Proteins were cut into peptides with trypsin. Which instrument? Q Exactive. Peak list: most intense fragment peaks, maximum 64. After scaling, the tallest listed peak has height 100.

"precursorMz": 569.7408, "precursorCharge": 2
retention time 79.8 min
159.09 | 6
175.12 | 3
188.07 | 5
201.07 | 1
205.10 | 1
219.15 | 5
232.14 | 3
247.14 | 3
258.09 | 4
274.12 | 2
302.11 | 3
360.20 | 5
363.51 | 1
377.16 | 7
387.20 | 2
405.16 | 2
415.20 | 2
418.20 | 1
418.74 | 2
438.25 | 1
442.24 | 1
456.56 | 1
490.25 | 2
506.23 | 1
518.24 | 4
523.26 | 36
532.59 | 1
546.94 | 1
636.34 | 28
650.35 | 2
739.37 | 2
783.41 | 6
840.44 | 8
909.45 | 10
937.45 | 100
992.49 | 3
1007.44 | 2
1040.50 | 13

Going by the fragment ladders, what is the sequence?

A neutral mass of 1137.467 Da follows from the precursor at m/z 569.7408 with charge 2+.

y series, reading in from the C-terminus, initial value water plus a proton (19.018):
y1 175.12: +156.10 = R
y2 232.14: +57.02 = G
y3 360.20: +128.06 = Q
y4 523.26: +163.06 = Y
y5 636.34: +113.08 = L/I
y6 783.41: +147.07 = F
y7 840.44: +57.03 = G
y8 1007.44: +167.00 = S(+79.97)
Step from the last y ion to MH+: 131.03 = M

Peptide match MS[Phospho]GFIYQGR; calc. mass 1137.468 Da. Telling L from I takes more than these masses.

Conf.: 99%
Labelled peaks: 175.12 = y1; 201.07 = b2-H3PO4; 205.10 = int. GF; 232.14 = y2; 258.09 = b3-H3PO4; 360.20 = y3; 405.16 = b4-H3PO4; 506.23 = y4-NH3; 518.24 = b5-H3PO4; 523.26 = y4; 636.34 = y5; 783.41 = y6; 840.44 = y7; 909.45 = y8-H3PO4; 1007.44 = y8